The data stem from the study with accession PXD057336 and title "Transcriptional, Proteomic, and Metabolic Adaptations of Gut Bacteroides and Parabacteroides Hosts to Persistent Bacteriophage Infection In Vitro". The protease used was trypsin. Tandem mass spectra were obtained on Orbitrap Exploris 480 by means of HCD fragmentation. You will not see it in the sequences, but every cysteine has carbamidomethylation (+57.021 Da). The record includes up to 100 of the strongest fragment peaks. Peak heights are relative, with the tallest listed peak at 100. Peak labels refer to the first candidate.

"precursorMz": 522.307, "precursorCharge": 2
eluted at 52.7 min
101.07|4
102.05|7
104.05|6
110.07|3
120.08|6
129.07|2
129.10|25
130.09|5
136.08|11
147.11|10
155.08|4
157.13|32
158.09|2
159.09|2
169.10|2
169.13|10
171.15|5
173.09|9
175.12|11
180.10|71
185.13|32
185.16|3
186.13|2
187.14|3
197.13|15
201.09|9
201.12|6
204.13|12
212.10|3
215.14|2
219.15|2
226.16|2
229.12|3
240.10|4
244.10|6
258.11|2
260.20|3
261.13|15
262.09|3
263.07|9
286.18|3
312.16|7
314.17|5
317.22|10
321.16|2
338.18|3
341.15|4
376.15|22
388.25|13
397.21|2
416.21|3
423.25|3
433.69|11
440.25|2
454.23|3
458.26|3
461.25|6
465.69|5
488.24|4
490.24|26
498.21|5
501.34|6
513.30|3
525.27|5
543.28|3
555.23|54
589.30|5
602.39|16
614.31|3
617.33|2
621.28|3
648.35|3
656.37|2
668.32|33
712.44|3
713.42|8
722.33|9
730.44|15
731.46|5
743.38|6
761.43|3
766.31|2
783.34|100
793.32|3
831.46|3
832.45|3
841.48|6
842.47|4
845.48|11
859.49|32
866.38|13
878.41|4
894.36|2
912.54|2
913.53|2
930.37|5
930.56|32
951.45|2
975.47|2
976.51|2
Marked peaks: y1 +K = 147.11; y2 +G = 204.13; y3 +L = 317.22; y4 +A = 388.25; y5 +L = 501.34; y6 +T = 602.39; y7 +Q = 730.44; y8 +E = 859.49; b2 +IA = 185.13; b3 +E = 314.17; b5 +QT = 543.28; b6 +L = 656.37; y1-H2O = 129.10; y1-NH3 = 130.09; y7-NH3 = 713.42; y8-H2O = 841.48; y8-NH3 = 842.47; b5-H2O = 525.27; a2 = 157.13; a3 = 286.18; precursor-H2O^2+ = 513.30; imm Q = 101.07; imm E = 102.05
Proposed sequence: IAEQTLALGK
Confidence: 0.99
Elemental formula: C46H82N12O15
Explained intensity: 28%
Cleavages seen: 8 of 9
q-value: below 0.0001
Further peaks fit a co-eluting peptide: KVETMPGVTCWQK, charge 3, m/z 521.92; its peaks: b4 = 458.26; y3 = 461.25; b5 = 589.30; y4 = 621.28; y5 = 722.33; b7 = 743.38; y7 = 878.41; y8 = 975.47